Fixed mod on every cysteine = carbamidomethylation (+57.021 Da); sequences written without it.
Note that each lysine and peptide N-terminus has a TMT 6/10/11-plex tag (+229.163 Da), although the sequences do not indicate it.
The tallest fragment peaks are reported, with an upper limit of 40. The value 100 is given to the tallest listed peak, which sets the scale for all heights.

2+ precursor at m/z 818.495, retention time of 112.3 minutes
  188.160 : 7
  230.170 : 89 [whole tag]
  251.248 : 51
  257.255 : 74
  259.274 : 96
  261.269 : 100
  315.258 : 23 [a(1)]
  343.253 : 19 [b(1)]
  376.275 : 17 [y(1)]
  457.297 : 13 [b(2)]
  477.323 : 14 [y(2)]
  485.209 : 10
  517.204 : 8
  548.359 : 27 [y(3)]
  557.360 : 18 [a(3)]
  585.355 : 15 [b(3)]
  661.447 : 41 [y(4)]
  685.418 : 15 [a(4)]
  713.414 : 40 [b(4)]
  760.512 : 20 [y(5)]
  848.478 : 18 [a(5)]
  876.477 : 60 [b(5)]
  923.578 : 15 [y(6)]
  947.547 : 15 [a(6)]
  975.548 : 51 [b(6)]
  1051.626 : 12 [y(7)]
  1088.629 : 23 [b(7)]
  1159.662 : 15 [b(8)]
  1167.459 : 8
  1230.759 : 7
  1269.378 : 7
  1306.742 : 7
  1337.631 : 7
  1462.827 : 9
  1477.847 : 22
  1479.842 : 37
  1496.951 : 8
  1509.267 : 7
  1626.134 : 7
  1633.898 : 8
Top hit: INQQYVIATK
ID confidence: almost certain
Lower-ranked matches: n/a
Calculated monoisotopic mass: 1634.9761 Da; Intensity explained: 54%; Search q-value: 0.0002

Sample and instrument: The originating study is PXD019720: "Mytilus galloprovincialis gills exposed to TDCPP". The sample analysed here came from Mytilus galloprovincialis. Conditions of this sample: run type: fraction series; material: gills; mixed conditions: control, solvent control (acetone) and TDCPP 10 µg/L at 7 and 28 days; extract: high pH reversed-phase peptide fraction; fraction: fraction 7. The protease here was trypsin. What were the spectra measured on? LTQ Orbitrap Elite.